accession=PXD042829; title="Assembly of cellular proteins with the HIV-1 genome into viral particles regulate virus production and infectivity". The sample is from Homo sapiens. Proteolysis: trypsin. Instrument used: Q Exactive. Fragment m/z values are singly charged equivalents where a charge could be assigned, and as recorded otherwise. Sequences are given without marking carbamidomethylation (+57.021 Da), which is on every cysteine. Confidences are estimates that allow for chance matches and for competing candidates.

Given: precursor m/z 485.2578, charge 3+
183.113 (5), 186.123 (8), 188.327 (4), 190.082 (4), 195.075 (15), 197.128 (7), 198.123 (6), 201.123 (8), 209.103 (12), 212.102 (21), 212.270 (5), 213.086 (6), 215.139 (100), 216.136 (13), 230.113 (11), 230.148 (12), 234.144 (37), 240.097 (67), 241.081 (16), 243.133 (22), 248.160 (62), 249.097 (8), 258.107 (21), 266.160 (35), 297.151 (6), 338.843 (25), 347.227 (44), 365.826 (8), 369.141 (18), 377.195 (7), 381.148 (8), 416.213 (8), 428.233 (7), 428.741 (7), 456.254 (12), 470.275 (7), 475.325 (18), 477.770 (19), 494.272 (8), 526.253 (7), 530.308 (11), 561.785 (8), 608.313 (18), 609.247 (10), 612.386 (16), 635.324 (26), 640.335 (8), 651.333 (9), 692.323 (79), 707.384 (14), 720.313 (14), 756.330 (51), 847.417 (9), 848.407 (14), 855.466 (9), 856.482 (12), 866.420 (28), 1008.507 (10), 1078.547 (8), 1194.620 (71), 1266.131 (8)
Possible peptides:
1) LEQEVNEHKVTK, probability 99%
Mods: none
Theoretical neutral mass: 1452.7573 Da
Precursor mass error: -3.9 ppm
Intensity explained: 34%
Species: Homo sapiens
Peak identities: 215.139 (a2), 1194.620 (y10-17), 248.160 (y2), 347.227 (y3), 243.133 (b2), 477.770 (y8^2+), 475.325 (y4), 612.386 (y5), 230.148 (y2-18), 855.466 (y7), 494.272 (internal-EHKV), 381.148 (internal-NEH), 428.233 (y7^2+)